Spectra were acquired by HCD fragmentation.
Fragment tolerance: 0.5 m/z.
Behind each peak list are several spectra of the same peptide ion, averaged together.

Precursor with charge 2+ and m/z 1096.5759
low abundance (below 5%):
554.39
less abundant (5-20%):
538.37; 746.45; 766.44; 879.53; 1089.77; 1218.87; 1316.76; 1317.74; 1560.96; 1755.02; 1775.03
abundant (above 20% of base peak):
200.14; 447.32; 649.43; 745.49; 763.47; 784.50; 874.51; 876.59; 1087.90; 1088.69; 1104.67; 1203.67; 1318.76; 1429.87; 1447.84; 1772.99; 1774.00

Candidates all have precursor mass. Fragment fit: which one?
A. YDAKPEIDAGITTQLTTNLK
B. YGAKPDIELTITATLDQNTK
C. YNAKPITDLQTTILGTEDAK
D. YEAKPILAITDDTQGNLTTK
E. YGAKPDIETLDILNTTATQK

Best fit: E

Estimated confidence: 99%
Ions assigned:
- 447.32: y4
- 649.43: y6
- 745.49: b7
- 763.47: y7
- 874.51: b8
- 876.59: y8
- 1087.90: p-H2O^2+
- 1104.67: y10
- 1203.67: b11
- 1316.76: b12
- 1317.74: b12 13C
- 1318.76: y12
- 1429.87: b13
- 1447.84: y13
- 1560.96: y14
- 1755.02: y16-H2O
- 1772.99: y16
- 1774.00: y16 13C